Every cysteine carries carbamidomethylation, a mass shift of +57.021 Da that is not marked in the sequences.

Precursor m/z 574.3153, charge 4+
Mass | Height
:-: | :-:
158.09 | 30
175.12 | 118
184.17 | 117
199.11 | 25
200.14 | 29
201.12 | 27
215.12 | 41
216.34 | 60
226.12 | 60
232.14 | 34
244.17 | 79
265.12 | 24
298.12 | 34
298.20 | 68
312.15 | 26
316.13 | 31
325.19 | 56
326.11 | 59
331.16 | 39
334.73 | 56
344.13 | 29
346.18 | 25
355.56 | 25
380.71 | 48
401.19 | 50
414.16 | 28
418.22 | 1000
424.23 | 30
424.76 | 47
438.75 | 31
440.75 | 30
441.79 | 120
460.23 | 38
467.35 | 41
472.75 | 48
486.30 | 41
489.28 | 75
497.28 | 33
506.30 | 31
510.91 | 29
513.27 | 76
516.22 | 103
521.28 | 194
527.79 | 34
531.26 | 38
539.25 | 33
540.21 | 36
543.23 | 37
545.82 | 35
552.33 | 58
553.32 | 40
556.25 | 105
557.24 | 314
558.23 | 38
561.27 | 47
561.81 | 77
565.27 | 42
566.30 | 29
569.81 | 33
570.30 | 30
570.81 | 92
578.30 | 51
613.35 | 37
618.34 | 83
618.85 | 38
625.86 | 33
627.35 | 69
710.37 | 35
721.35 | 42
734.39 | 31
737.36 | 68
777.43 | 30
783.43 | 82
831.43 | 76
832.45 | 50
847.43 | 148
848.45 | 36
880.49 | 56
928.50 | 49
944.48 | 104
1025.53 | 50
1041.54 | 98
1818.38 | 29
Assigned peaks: y9++ (521.28); y7 (847.43); y8 (944.48); y9 (1041.54); b10++ (570.81); b11-H2O++ (618.34); y7-CH4SO (783.43); b10-H2O++ (561.81); b11++ (627.35); b5 (552.33); b6++ (325.19); y8-CH4SO (880.49); b7-NH3++ (380.71); y8++ (472.75); b11-NH3++ (618.85); b4-H2O++ (232.14); precursor-H2O++++ (569.81); b8++ (438.75); y7++ (424.23); b7 (777.43); y8-CH4SO++ (440.75); y2-H2O (200.14); y2-NH3 (201.12)
Best hit: [+42.0106]-GRPKAPQVYTIPPPKEQM[+15.9949]AK (prob. 25%)
Neutral mass: 2293.232 Da

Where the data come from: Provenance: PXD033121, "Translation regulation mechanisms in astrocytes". The biological material was derived from Mus musculus. Peptides were generated by digestion with trypsin. Instrument: Q Exactive HF (fragmentation by HCD).